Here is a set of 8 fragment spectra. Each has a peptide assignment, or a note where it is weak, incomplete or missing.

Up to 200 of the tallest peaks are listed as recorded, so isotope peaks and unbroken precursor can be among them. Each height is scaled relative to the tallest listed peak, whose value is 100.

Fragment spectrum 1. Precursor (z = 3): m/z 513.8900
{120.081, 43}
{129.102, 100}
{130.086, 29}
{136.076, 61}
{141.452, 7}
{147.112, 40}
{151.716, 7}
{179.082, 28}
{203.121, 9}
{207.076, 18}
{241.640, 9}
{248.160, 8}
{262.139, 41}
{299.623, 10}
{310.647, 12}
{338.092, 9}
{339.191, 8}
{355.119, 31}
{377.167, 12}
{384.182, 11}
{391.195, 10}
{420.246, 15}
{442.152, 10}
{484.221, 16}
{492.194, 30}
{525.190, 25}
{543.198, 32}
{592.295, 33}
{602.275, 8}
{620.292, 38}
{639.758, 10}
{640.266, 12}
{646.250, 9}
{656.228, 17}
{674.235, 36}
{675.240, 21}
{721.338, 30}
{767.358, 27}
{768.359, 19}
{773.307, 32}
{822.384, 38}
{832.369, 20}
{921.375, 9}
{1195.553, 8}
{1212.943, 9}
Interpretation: (+57.02)-C(+57.02)HSTMVFKDDDK, weak, 55%; else C(+57.02)H(+57.02)STMVFKDDDK, very weak, 20%; else none of these, very weak, 25%
The fragments leave the site open.
Observed mass: 1538.648 Da
Annotation (best match):
y1-H2O 129.102
immonium F 120.081
y2 262.139
y1 147.112
y5 620.292
b5 674.235
b6 773.307
b4 543.198
b2 355.119
y4 492.194
y1-NH3 130.086
y6 767.358
b4-H2O 525.190
b5 M+1 675.240
y6 M+1 768.359
b5-H2O 656.228
y5(2+) 310.647
b10(2+) M+1 640.266
y3 377.167
y6(2+) 384.182
b10(2+) 639.758
b3 442.152
internal FKD 391.195
y5-H2O 602.275

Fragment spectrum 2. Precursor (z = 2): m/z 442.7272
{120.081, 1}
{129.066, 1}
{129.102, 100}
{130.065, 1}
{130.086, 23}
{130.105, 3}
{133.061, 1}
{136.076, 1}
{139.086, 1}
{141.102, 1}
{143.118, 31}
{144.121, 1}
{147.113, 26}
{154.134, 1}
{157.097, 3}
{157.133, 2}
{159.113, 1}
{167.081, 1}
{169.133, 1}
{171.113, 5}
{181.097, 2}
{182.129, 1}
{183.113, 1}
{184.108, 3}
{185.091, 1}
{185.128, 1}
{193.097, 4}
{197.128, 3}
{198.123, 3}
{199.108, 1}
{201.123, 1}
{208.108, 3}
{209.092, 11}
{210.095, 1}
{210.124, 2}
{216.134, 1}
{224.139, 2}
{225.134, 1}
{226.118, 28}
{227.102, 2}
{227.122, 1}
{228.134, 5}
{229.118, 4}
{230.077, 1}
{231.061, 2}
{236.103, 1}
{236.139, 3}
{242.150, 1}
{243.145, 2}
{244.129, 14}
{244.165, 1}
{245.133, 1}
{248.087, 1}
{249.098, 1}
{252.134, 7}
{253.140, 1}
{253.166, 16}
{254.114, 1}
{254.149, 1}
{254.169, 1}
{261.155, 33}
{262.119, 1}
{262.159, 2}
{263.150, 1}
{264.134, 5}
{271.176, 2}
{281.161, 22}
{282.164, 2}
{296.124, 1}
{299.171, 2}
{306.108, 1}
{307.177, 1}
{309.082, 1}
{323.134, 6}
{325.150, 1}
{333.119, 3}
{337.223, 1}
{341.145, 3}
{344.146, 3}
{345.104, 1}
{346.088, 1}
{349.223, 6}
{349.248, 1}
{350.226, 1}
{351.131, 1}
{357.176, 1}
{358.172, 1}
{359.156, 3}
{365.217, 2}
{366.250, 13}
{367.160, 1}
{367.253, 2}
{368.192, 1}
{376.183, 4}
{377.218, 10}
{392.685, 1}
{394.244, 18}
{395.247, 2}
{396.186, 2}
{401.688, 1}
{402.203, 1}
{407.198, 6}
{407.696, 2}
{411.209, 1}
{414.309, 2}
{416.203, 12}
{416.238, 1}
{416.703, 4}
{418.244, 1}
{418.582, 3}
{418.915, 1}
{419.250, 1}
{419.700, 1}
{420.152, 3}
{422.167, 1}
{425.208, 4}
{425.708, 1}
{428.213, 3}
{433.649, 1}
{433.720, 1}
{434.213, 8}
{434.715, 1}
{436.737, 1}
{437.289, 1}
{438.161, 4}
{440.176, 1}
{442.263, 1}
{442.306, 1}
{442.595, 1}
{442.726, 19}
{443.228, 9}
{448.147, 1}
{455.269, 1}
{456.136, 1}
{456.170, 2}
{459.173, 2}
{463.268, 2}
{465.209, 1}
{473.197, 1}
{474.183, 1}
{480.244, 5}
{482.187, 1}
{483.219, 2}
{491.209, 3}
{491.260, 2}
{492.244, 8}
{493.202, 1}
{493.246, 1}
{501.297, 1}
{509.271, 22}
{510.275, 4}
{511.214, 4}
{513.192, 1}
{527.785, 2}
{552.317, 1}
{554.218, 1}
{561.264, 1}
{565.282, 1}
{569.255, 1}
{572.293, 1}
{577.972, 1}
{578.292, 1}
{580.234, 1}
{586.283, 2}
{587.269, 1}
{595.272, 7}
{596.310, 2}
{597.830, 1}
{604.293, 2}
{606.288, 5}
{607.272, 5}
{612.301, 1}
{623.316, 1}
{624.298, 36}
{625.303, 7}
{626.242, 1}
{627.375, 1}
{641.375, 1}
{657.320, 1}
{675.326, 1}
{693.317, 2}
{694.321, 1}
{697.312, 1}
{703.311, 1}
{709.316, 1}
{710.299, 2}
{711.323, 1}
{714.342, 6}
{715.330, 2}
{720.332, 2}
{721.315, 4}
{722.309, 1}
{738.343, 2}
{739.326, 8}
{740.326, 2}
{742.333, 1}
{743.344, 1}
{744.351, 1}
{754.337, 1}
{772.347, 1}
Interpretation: not identified
Observed mass: 883.440 Da

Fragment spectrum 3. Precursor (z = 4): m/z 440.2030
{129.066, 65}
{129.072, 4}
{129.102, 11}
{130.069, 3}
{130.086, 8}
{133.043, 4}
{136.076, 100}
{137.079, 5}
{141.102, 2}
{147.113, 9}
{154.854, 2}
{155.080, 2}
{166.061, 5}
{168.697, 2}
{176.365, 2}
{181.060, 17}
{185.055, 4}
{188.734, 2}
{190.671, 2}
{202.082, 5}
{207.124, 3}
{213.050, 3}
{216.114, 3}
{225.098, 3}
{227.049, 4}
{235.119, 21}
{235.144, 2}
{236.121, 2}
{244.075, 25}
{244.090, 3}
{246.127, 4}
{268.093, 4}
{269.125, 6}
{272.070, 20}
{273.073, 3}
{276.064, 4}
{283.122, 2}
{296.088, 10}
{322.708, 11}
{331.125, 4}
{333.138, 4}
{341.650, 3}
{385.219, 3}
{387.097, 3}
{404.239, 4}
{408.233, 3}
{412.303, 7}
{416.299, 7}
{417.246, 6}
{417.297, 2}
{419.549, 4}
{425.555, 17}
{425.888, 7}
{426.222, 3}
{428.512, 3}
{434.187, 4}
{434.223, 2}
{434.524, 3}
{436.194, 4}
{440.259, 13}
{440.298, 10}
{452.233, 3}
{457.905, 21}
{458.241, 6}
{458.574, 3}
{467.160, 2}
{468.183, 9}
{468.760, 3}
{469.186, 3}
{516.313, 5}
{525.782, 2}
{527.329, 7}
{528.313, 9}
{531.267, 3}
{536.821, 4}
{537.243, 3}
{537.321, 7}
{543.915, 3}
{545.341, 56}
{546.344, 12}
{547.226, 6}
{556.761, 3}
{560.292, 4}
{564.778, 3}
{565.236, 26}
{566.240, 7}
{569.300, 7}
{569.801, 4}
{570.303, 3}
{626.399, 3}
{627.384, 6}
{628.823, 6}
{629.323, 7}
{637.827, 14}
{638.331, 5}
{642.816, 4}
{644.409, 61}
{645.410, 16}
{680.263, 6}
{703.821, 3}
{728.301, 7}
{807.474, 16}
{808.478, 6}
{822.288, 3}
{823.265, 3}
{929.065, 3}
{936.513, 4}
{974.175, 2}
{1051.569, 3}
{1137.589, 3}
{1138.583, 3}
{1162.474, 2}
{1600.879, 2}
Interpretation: (-18.01)-EC(+57.02)DPHSNEYVERLK, moderate, 70%; else none of these, very weak, 30%
Observed mass: 1756.783 Da
Annotation:
immonium Y 136.076
y5 644.409
y4 545.341
internal PHSNE 565.236
a2 244.075
y11(3+) 457.905
internal PH 235.119
b2 272.070
y10(3+) 425.555
y6 807.474
y5 M+1 645.410
y10(2+) 637.827
y4 M+1 546.344
y1-H2O 129.102
y5(2+) 322.708
y4-NH3 528.313
internal HSNE 468.183
y1 147.113
y1-NH3 130.086
y10(3+) M+1 425.888
internal PHSNE M+1 566.240
y9(2+) 569.300
y10-H2O(2+) M+1 629.323
y3 416.299
internal PHSNEY 728.301
y4-H2O 527.329
y5-NH3 627.384
y10-H2O(2+) 628.823
y6 M+1 808.478
y11(3+) M+1 458.241
internal SN 202.082
y10(2+) M+1 638.331
immonium Y M+1 137.079
immonium C(cam) 133.043
internal PHSN 436.194
y9(2+) M+1 569.801
internal SNE 331.125
internal C(+57.02)D 276.064
y7 936.513
y6(2+) 404.239
y9-H2O(2+) 560.292
internal HS 225.098
internal VER 385.219
internal HSNE M+1 469.186
y9 1137.589
y10(3+) M+2 426.222
y5-H2O 626.399
internal PH-CO 207.124
b7 822.288
b2 M+1 273.073
y11(3+) M+2 458.574
y9 M+1 1138.583
y9(2+) M+2 570.303
b3 387.097
y7(2+) 468.760
y8(2+) 525.782
b8-H2O(2+) 467.160
internal PH M+1 236.121

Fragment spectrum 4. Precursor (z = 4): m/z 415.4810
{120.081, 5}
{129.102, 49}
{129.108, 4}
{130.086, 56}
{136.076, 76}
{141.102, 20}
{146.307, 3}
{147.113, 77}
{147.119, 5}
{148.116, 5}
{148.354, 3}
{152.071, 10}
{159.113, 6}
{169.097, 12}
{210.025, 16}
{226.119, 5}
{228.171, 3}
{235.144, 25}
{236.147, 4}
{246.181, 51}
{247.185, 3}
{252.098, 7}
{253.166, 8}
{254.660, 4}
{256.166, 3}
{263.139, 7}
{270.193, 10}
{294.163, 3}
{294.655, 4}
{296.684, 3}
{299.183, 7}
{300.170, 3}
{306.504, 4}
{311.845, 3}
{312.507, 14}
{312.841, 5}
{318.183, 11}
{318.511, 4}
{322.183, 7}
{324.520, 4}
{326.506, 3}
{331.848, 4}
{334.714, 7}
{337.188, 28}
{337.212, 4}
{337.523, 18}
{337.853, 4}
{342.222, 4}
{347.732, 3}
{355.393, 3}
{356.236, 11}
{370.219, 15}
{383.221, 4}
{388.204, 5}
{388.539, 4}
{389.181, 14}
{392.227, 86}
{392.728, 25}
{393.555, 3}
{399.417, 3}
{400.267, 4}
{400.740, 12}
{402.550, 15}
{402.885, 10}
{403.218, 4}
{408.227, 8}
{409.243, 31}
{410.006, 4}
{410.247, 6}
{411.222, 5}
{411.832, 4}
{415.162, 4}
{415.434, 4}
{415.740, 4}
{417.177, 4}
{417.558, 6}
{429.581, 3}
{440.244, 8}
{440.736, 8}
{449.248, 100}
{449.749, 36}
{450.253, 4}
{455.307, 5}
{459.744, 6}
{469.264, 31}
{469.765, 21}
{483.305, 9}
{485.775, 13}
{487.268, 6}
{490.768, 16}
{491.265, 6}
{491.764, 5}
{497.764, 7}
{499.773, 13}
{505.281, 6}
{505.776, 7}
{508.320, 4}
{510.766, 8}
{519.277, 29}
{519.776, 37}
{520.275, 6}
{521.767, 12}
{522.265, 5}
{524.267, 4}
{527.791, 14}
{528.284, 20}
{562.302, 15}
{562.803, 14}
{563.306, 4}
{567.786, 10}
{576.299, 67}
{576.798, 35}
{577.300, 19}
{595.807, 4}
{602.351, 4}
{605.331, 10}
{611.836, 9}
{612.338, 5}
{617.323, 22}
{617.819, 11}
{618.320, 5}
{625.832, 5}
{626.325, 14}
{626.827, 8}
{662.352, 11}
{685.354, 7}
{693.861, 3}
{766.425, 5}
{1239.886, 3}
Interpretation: unidentified
Observed mass: 1657.895 Da

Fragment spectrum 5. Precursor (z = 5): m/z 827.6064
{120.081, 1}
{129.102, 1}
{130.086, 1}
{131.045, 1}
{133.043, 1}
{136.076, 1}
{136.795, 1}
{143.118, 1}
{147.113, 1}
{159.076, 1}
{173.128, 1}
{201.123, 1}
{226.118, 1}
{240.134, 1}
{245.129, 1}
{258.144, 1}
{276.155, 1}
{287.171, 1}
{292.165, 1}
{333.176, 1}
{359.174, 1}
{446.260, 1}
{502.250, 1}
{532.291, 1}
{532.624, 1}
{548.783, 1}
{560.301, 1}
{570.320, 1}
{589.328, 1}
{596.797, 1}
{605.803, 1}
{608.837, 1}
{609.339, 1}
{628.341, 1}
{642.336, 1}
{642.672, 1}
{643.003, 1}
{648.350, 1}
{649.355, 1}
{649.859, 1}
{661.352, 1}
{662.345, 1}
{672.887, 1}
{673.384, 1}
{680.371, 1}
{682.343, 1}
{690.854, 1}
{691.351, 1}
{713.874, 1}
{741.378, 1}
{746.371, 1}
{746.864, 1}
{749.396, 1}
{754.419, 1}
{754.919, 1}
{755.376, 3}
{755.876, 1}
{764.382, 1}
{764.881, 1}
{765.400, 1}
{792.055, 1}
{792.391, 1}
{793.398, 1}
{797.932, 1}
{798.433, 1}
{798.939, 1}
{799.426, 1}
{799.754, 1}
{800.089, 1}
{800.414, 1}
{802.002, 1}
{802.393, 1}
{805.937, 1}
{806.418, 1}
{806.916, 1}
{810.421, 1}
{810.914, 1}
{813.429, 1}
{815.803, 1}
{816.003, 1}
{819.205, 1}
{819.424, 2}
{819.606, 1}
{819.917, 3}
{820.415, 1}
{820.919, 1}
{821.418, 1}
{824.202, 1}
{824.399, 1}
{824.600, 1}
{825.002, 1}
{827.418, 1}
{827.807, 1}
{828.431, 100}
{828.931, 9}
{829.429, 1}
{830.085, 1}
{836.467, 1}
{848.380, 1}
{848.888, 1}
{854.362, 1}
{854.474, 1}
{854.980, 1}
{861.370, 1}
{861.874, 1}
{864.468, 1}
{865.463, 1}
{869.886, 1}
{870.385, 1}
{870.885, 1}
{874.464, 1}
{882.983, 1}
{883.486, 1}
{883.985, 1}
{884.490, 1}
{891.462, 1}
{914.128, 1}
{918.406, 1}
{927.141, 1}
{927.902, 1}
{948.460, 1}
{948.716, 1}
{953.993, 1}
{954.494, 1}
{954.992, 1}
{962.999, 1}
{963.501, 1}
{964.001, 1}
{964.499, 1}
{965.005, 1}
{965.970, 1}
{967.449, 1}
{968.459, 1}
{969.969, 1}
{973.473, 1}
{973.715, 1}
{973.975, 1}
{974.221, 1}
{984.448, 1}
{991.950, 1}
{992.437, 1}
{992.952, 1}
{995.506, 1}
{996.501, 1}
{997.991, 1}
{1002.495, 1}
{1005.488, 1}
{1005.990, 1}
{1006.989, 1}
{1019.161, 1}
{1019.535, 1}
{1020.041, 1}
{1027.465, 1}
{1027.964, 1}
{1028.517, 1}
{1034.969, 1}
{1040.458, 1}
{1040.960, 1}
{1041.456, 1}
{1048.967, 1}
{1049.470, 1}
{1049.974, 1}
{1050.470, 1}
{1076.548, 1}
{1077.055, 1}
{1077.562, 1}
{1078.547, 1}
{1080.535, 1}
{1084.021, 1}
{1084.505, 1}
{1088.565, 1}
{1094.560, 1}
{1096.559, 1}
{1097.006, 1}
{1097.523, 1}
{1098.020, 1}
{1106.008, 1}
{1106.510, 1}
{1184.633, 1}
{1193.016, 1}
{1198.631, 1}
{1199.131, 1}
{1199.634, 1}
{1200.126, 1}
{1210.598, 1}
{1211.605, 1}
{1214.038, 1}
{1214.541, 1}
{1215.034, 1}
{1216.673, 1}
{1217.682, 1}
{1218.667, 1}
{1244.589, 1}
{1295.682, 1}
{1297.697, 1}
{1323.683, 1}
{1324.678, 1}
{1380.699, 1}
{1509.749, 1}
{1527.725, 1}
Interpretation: (+43.01)-SLTDEHQLLYDEHNPFNIC(+57.02)GISYKPIYRGKPEEK, very weak, 25%; else none of these, moderate, 75%
Observed mass: 4132.996 Da
Annotation:
y15(2+) 882.983
y13(2+) M+1 798.433
y13(2+) 797.932
y1-H2O 129.102
y15(2+) M+1 883.486
y16(2+) 962.999
y16(2+) M+1 963.501
b17(2+) M+1 1049.470
y2 276.155
y16(2+) M+2 964.001
b14(2+) 869.886
y1 147.113
y10 1216.673
b17(2+) 1048.967
b17(2+) M+2 1049.974
y15(2+) M+2 883.985
b14(2+) M+1 870.385
y20(3+) M+1 799.754
y13(2+) M+2 798.939
y2-H2O 258.144
y10(2+) 608.837
immonium C(cam) 133.043
y20(3+) 799.426
y10 M+1 1217.682
p-NH3(5+) M+1 824.399
y20(3+) M+2 800.089
y16(3+) 642.336
b2-H2O 226.118
y25(2+) 1527.725
y4 502.250
y16(2+) M+3 964.499
b16(2+) 991.950
y20(2+) M+1 1199.131
y20(2+) 1198.631
y1-NH3 130.086
immonium Y 136.076
b17(2+) M+3 1050.470
y20(2+) M+2 1199.634
y12(2+) M+1 754.919
p-NH3(5+) M+2 824.600
y10(2+) M+1 609.339
y11(2+) M+1 673.384
b20(2+) M+1 1214.541
b14(2+) M+2 870.885
b17-NH3(2+) M+1 1040.960
y11(2+) 672.887
y17(2+) M+1 1020.041
y16(3+) M+1 642.672
b17-NH3(2+) 1040.458
b9 1080.535
y20(2+) M+3 1200.126
b8 967.449
y14(2+) M+1 854.980
b17-NH3(2+) M+2 1041.456
y13(3+) M+1 532.624
y14(2+) 854.474
y12(2+) 754.419
y15(2+) M+3 884.490
b14-NH3(2+) 861.370
y17(2+) 1019.535
b7 854.362
b14-NH3(2+) M+1 861.874
y16(3+) M+2 643.003
y16-H2O(2+) M+1 954.494
p-NH3(5+) 824.202
y16-H2O(2+) M+2 954.992
y13(3+) 532.291
y16-H2O(2+) 953.993
internal NPF 359.174
b15(2+) 918.406
b18-NH3(2+) 1097.006
immonium F 120.081
b20(2+) 1214.038
b20(2+) M+2 1215.034
b1 131.045
y15-NH3(2+) 874.464
b8 M+1 968.459

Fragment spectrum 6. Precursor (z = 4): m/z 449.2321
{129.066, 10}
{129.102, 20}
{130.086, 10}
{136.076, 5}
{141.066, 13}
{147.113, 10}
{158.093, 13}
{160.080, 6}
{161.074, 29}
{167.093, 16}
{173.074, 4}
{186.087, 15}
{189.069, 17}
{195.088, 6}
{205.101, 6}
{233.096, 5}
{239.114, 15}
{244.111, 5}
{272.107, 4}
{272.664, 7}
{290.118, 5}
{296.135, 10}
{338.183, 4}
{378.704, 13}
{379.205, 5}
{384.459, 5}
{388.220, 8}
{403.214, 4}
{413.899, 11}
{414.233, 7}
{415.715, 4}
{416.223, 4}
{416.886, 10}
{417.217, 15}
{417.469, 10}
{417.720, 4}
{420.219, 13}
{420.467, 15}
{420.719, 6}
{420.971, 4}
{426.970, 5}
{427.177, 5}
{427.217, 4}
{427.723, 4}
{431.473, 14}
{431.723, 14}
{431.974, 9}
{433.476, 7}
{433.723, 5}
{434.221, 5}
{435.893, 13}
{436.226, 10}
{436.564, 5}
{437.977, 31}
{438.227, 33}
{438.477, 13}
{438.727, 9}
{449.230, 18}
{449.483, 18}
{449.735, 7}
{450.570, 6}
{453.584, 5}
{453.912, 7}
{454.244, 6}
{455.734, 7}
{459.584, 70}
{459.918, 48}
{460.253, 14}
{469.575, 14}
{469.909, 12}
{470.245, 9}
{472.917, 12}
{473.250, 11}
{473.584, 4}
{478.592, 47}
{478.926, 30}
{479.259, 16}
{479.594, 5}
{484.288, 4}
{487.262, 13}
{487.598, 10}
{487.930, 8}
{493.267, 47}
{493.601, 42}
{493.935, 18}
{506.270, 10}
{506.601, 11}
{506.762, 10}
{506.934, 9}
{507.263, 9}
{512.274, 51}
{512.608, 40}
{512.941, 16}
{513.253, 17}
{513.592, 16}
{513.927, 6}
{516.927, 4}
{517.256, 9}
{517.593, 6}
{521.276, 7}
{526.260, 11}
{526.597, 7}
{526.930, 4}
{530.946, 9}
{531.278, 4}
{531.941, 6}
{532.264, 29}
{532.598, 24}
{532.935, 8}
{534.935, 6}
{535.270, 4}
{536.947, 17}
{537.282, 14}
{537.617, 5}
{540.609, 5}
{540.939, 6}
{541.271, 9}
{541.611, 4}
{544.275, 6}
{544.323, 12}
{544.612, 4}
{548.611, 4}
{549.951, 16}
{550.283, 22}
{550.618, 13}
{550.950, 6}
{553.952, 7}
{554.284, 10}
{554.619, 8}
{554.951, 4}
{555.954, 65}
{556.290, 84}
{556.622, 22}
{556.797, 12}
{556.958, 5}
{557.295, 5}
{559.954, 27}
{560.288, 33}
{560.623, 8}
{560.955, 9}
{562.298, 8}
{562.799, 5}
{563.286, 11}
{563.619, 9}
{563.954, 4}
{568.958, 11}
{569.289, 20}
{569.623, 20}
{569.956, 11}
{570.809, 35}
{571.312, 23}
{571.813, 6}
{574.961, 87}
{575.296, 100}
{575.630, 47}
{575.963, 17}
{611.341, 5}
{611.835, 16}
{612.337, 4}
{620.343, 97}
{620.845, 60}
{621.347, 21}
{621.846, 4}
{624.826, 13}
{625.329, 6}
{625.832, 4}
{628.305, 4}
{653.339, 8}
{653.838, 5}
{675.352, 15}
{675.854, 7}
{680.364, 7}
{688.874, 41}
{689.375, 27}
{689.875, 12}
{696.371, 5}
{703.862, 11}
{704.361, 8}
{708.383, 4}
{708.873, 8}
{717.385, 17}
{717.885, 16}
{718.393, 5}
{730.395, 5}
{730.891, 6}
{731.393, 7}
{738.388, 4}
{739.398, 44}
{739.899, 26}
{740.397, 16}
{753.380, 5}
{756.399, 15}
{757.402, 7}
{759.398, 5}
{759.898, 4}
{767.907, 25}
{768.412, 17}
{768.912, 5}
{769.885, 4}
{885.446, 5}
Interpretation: AGMTH(+57.02)VVREPDRPGSK, weak, 40%; else (+57.02)-AGMTHVVREPDRPGSK, very weak, 25%; else AGM(+57.02)THVVREPDRPGSK, very weak, 5%; else none of these, very weak, 30%
The fragments leave the site open.
Observed mass: 1792.899 Da
Annotation (best match):
y15(3+) M+1 575.296
y11(2+) 620.343
y15(3+) 574.961
y14(3+) M+1 556.290
y14(3+) 555.954
y11(2+) M+1 620.845
y13(3+) 512.274
y12(3+) 478.592
y15(3+) M+2 575.630
y13(3+) M+1 512.608
y10(2+) 570.809
y12(3+) M+1 478.926
y13(2+) 767.907
y10(2+) M+1 571.312
y14(3+) M+2 556.622
y11(2+) M+2 621.347
y1-H2O 129.102
p(4+) 449.230
p(4+) M+1 449.483
y15(3+) M+3 575.963
y13(2+) M+1 768.412
y12(2+) 717.385
y13(3+) M+2 512.941
y12(3+) M+2 479.259
y12(2+) M+1 717.885
y11-NH3(2+) 611.835
y7 756.399
y14(4+) 417.217
y15(4+) 431.473
b12(3+) 469.575
y15(4+) M+1 431.723
y7(2+) 378.704
y5 544.323
b12(3+) M+1 469.909
y11(3+) 413.899
y1-NH3 130.086
y14(4+) M+1 417.469
b2 129.066
y1 147.113
y15(4+) M+2 431.974
b12(3+) M+2 470.245
y12-NH3(2+) 708.873
y4 388.220
y10-NH3(2+) 562.298
y11(3+) M+1 414.233
y9(2+) 521.276
p(4+) M+2 449.735
y7 M+1 757.402
y5(2+) 272.664
y10(2+) M+2 571.813
y13-NH3(2+) 759.398
y13(2+) M+2 768.912
y8-H2O(2+) 434.221
y14(3+) M+3 556.958
y12(3+) M+3 479.594
y8 885.446
y11-H2O(2+) 611.341
y10-NH3(2+) M+1 562.799
internal GMT 290.118
y13(4+) 384.459
y7(2+) M+1 379.205
y12(2+) M+2 718.393
internal MTH(+57.02) 427.177
y13-NH3(2+) M+1 759.898
y11-NH3(2+) M+1 612.337
y11(2+) M+3 621.846
y7-H2O 738.388
y12-H2O(2+) 708.383
internal VVRE 484.288
internal GMT-H2O 272.107
y14(4+) M+2 417.720

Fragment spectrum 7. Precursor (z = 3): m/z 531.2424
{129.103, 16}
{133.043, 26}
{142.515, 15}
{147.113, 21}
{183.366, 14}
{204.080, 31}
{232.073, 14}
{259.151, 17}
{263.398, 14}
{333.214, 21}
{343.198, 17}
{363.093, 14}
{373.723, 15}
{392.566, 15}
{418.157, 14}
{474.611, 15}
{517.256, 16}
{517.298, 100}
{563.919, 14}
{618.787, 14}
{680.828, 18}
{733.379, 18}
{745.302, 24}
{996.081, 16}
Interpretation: C(+57.02)ANRNENSEPSSVK, strong, 90%
Error: -0.2 ppm
Protein match: Protein PRRC2C-like (LOC113493000, A0A7E5VE28)
Taxon: Trichoplusia ni
Observed mass: 1590.705 Da
Annotation:
y5 517.298
a2 204.080
a1 133.043
b6 745.302
y3 333.214
y1 147.113
y7 733.379
y12(2+) 680.828
y5(2+) 259.151
y1-H2O 129.103
b2 232.073

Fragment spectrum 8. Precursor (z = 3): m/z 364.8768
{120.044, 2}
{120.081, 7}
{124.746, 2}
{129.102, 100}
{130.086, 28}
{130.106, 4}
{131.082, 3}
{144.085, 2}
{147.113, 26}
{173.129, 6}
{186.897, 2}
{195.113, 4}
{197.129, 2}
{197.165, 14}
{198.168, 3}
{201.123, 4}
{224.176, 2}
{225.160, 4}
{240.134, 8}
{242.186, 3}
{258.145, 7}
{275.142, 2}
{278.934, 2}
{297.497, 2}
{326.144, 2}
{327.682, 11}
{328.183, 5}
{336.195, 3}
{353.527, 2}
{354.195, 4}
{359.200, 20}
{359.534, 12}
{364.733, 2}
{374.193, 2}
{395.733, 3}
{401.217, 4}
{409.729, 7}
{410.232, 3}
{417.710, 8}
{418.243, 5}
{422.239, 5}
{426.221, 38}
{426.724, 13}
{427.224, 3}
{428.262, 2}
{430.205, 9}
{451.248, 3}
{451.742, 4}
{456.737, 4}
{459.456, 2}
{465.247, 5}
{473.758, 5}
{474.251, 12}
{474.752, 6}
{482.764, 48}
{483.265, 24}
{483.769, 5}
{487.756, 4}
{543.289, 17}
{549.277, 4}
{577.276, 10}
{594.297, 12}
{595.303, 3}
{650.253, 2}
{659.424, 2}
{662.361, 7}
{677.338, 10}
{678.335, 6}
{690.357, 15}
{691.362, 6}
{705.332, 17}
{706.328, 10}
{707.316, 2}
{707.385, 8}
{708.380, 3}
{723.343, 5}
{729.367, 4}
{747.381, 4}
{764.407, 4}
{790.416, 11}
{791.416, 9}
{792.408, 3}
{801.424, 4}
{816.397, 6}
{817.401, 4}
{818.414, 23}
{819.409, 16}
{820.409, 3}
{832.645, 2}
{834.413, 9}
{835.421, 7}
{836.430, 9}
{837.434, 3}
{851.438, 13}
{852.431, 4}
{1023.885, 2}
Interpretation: none found
Observed mass: 1091.609 Da

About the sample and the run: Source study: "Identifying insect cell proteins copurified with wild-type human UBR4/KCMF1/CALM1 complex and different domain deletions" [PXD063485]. The specimen is from Trichoplusia ni. Sample conditions: strain: High Five cells; material: purified recombinant human UBR4/KCMF1/CALM1 complex with copurified insect proteins; extract: HisTrap affinity and size-exclusion purification. enzyme=trypsin. Acquisition: HCD on Orbitrap Exploris 480.